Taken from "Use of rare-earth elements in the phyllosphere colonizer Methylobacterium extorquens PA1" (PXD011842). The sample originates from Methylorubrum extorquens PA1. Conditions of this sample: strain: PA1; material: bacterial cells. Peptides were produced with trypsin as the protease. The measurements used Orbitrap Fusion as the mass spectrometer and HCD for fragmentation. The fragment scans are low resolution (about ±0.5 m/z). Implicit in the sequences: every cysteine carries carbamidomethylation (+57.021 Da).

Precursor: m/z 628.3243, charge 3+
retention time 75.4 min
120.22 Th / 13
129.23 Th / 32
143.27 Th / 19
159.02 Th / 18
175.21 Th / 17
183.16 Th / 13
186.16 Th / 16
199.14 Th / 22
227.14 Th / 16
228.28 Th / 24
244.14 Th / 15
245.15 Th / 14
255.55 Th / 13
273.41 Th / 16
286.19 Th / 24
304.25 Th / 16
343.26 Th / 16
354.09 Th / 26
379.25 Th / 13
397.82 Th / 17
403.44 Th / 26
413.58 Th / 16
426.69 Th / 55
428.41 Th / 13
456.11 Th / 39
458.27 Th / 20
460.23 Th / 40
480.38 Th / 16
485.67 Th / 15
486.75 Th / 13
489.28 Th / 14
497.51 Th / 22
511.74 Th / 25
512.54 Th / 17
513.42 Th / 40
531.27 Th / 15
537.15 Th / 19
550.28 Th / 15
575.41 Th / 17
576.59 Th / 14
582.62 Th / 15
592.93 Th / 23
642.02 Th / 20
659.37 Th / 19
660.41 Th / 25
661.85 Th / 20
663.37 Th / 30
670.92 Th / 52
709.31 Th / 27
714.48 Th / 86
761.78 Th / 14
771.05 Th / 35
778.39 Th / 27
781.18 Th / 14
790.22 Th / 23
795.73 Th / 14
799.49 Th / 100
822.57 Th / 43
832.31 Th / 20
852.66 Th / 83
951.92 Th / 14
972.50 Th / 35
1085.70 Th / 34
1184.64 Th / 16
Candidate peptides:
* DGLGLSGVVIGHDFHFGR (0.99)
Modifications: none
Molecular formula: C85H127N25O24
Calculated monoisotopic mass: 1881.9486 Da
Explained intensity: 36%
Neutral mass: 1881.951 Da
Order not shown by the fragments: D1-L3, G7-V8, F14-H15, F16-G17
Assigned peaks:
120.22 Th / 13 imm. F
129.23 Th / 32 ?
143.27 Th / 19 ?
159.02 Th / 18 ?
175.21 Th / 17 y1
183.16 Th / 13 ?
186.16 Th / 16 ?
199.14 Th / 22 ?
227.14 Th / 16 ?
228.28 Th / 24 ?
244.14 Th / 15 ?
245.15 Th / 14 ?
255.55 Th / 13 ?
273.41 Th / 16 ?
286.19 Th / 24 b3
304.25 Th / 16 ?
343.26 Th / 16 b4
354.09 Th / 26 ?
379.25 Th / 13 y3
397.82 Th / 17 ?
403.44 Th / 26 ?
413.58 Th / 16 ?
426.69 Th / 55 ?
428.41 Th / 13 ?
456.11 Th / 39 b10^2 or b5
458.27 Th / 20 y7^2
460.23 Th / 40 ?
480.38 Th / 16 ?
485.67 Th / 15 ?
486.75 Th / 13 ?
489.28 Th / 14 ?
497.51 Th / 22 ?
511.74 Th / 25 ?
512.54 Th / 17 ?
513.42 Th / 40 ?
531.27 Th / 15 ?
537.15 Th / 19 ?
550.28 Th / 15 ?
575.41 Th / 17 ?
576.59 Th / 14 ?
582.62 Th / 15 ?
592.93 Th / 23 y10^2
642.02 Th / 20 ?
659.37 Th / 19 ?
660.41 Th / 25 ?
661.85 Th / 20 ?
663.37 Th / 30 y5
670.92 Th / 52 y12^2
709.31 Th / 27 ?
714.48 Th / 86 y13^2
761.78 Th / 14 ?
771.05 Th / 35 y14^2
778.39 Th / 27 y6
781.18 Th / 14 ?
790.22 Th / 23 ?
795.73 Th / 14 ?
799.49 Th / 100 y15^2
822.57 Th / 43 ?
832.31 Th / 20 ?
852.66 Th / 83 ?
951.92 Th / 14 ?
972.50 Th / 35 y8
1085.70 Th / 34 y9
1184.64 Th / 16 y10